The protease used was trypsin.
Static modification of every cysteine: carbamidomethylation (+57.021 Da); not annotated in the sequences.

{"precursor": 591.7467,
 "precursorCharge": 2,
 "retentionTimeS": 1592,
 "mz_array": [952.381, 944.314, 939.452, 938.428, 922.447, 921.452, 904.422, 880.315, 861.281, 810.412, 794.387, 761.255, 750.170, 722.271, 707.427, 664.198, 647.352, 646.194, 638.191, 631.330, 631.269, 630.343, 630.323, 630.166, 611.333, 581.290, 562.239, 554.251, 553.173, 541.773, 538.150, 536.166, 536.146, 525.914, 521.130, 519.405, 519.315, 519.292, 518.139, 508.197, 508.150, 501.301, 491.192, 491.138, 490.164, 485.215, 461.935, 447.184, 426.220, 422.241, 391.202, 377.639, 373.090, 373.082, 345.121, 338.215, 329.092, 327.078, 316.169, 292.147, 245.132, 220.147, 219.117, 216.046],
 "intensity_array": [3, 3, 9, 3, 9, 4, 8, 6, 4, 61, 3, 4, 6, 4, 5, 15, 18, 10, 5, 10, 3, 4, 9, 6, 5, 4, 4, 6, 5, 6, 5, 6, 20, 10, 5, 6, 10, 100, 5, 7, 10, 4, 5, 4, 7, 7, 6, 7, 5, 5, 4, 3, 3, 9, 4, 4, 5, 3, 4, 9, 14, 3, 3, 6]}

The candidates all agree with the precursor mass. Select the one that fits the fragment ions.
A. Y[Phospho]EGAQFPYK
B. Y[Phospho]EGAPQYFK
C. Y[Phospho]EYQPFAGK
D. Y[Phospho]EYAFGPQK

Chosen: C (Y[Phospho]EYQPFAGK). Tally of matched b and y ions: 3 for A, 3 for B, 9 for C and 5 for D.

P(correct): 99%
Peak annotations:
422.241: y4
519.292: y5
647.352: y6
810.412: y7
939.452: y8
373.082: b2
536.146: b3
664.198: b4
761.255: b5
630.323: y6-17
921.452: y8-18
922.447: y8-17
518.139: b3-18
646.194: b4-18
216.046: a1
508.150: a3